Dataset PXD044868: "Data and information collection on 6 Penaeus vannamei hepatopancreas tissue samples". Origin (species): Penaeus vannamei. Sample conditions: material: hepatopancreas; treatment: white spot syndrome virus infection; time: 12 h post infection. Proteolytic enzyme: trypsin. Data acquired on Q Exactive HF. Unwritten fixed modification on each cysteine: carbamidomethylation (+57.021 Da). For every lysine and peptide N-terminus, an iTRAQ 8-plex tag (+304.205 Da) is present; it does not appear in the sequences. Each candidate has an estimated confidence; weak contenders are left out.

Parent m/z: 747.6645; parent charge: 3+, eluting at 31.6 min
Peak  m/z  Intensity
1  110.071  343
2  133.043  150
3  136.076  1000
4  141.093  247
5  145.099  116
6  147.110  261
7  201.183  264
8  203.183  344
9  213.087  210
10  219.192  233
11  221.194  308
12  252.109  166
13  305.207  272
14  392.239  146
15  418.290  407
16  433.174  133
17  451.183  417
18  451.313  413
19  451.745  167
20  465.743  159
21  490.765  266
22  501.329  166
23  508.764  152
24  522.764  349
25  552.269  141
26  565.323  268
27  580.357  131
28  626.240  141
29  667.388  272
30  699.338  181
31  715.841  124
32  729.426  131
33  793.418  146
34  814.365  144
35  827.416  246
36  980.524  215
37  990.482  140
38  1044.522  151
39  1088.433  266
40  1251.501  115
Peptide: SCFN[Deamidated]CNYYCSEK 0.95
Chemical formula: C81[13C]14H141N23[15N]2O31S3
Calculated monoisotopic mass: 2239.9798 Da
Precursor error: -3.6 ppm
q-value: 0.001
From protein: Peritrophin-44-like protein (C7M84_000705, A0A3R7PRT5)
Neutral mass: 2239.972 Da
Peak assignments:
Imm-Y 136.076
y1 451.313
y3 667.388
b6 1088.433
y4 827.416
b3 699.338
Imm-C(cam) 133.043
b1 392.239
b4 814.365
b2 552.269
y5 990.482
y2 580.357
b7 1251.501